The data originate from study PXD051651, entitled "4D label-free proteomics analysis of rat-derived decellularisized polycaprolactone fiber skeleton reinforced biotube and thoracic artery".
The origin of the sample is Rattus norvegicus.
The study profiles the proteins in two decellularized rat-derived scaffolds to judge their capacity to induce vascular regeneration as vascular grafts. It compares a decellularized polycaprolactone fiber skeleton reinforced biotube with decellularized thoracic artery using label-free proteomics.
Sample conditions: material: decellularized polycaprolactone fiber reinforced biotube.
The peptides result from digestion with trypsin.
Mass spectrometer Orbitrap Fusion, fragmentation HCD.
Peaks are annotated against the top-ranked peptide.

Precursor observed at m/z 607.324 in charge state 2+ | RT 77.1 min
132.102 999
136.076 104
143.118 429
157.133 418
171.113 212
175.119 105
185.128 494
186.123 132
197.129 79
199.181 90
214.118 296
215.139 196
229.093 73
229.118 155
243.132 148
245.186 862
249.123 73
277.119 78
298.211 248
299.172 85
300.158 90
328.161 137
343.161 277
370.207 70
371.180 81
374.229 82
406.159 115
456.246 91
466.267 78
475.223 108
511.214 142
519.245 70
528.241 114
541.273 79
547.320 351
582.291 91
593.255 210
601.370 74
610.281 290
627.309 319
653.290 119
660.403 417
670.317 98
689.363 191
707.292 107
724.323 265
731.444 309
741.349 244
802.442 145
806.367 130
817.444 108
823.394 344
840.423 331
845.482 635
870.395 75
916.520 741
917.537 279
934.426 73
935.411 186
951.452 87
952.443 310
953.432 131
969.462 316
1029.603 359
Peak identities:
| m/z | ion |
|---|---|
| 132.102 | y1+ |
| 143.118 | a2+ |
| 171.113 | b2+ |
| 245.186 | y2+ |
| 300.158 | b3+ |
| 328.161 | int(NNV) |
| 343.161 | int(NVE) |
| 374.229 | y3+ |
| 456.246 | int(NVEL) |
| 511.214 | b5-NH3+ |
| 528.241 | b5+ |
| 610.281 | b6-NH3+ |
| 627.309 | b6+ |
| 724.323 | b7-NH3+ |
| 741.349 | b7+ |
| 823.394 | b8-NH3+ |
| 840.423 | b8+ |
| 951.452 | b9-H2O+ |
| 952.443 | b9-NH3+ |
| 969.462 | b9+ |
Putative peptide: GLENNVNVELL
Probability: 99%
PTMs: none; Formula: C52H88N14O19; Calculated mass: 1212.6350 Da; Intensity explained: 42%; Cleavages seen: 8 of 10